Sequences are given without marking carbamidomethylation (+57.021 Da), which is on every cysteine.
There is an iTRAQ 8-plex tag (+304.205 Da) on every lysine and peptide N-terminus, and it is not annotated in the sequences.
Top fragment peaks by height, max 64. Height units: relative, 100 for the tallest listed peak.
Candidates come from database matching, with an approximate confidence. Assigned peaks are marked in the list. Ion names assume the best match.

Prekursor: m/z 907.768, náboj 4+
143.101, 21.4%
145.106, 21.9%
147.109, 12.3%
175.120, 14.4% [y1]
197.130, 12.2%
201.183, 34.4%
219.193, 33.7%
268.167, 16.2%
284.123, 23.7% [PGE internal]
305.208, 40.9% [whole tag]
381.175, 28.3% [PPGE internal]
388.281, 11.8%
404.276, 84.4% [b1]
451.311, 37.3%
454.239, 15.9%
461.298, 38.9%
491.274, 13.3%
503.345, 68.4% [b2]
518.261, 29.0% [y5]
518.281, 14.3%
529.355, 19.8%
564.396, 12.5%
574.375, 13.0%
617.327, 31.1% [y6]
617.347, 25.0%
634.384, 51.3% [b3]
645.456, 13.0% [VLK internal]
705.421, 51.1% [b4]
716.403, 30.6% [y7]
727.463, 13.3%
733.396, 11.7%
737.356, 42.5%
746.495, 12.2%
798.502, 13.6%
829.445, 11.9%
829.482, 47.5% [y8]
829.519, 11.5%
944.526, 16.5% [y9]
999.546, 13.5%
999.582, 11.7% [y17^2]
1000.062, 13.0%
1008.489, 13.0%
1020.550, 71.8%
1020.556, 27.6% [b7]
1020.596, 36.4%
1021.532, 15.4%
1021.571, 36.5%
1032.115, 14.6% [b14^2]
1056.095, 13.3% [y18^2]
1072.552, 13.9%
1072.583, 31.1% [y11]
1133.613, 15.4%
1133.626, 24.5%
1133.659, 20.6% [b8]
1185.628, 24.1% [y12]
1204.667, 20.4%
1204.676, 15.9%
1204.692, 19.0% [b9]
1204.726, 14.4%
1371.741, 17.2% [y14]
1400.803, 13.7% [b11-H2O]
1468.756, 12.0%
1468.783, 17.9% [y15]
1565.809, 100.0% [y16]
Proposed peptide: VVMASDLLALTVLKPPGELGADIVVGSAQR (99%)
Modified residues: only the fixed ones; Chemical formula: C148[13C]14H279N41[15N]2O47S; Monoisotopic mass: 3627.0895 Da; Bond coverage: 20 of 29; From protein: Glycine cleavage system P protein (Ahy_B06g085827, A0A444YVR3); Residues: 313-342; Taxon: Arachis hypogaea; Order not shown by the fragments: S5-L7, L10-V12, G17-E18, G20-A21, G26-Q29

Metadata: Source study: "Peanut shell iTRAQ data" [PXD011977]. The specimen is from Arachis hypogaea. Protease used: trypsin. Measured on TripleTOF 5600.